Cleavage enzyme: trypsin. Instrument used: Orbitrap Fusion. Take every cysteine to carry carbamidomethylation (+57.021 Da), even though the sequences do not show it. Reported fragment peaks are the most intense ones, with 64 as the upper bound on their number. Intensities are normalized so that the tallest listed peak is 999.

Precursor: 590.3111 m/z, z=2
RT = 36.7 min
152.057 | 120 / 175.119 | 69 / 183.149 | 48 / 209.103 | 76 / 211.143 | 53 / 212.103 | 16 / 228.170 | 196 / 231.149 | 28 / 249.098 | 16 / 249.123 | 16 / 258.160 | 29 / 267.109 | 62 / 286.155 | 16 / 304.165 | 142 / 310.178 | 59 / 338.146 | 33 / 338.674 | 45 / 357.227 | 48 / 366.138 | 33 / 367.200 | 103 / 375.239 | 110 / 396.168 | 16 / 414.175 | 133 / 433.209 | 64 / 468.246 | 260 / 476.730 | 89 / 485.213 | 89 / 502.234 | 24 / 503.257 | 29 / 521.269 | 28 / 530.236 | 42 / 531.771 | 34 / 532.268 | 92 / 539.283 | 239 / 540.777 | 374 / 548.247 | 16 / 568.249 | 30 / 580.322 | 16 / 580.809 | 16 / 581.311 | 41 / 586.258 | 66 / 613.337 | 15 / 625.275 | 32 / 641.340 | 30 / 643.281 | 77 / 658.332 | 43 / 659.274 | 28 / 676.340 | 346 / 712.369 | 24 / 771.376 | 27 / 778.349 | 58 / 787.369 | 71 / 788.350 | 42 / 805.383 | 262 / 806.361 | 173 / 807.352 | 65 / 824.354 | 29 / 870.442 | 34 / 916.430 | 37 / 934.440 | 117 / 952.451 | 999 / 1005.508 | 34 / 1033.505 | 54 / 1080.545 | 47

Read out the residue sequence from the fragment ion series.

A neutral mass of 1178.608 Da follows from the precursor at m/z 590.3111 with charge 2+.

The y ladder begins at 19.018 (water plus a proton) and is read from the C-terminus:
y2 310.178: +291.160 = a gap that could be K + Y
y3 367.200: +57.022 = G
y4 468.246: +101.046 = T
y5 539.283: +71.037 = A
y6 676.340: +137.057 = H
y7 805.383: +129.043 = E
y8 952.451: +147.068 = F
y9 1080.545: +128.094 = K
What is left from the last y ion to MH+: 99.07 = V

Beginning at a proton (1.007), read the b ions from the N-terminus:
b2 228.170: +227.163 = a gap that could be K + V
b3 375.239: +147.069 = F
b5 641.340: +266.101 = a gap that could be E + H
b ion 870.442: +229.102 = a gap that could be Q + T
b ion 1033.505: +163.063 = Y
Step from the final b ion to the whole peptide (MH+ - H2O): 128.10 = K

The spectrum matches VKFEHATGYK, whose calculated mass is 1178.608 Da.

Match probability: 99%
Marked peaks: {"internal HA": 209.103, "b2-NH3": 211.143, "b2": 228.170, "internal EH-H2O": 249.098, "internal EH": 267.109, "y2": 310.178, "internal EHA": 338.146, "y6(2+)": 338.674, "b3-H2O": 357.227, "y3": 367.200, "b3": 375.239, "internal FEH-H2O": 396.168, "internal FEH": 414.175, "y4": 468.246, "y8(2+)": 476.730, "internal FEHA": 485.213, "y5-H2O": 521.269, "y9-H2O(2+)": 531.771, "y9-NH3(2+)": 532.268, "y5": 539.283, "y9(2+)": 540.777, "parent-H2O(2+)": 581.311, "b5": 641.340, "y6-H2O": 658.332, "y6": 676.340, "y7-H2O": 787.369, "y7-NH3": 788.350, "y7": 805.383, "b8": 870.442, "y8-H2O": 934.440, "y8": 952.451, "a9": 1005.508, "b9": 1033.505, "y9": 1080.545}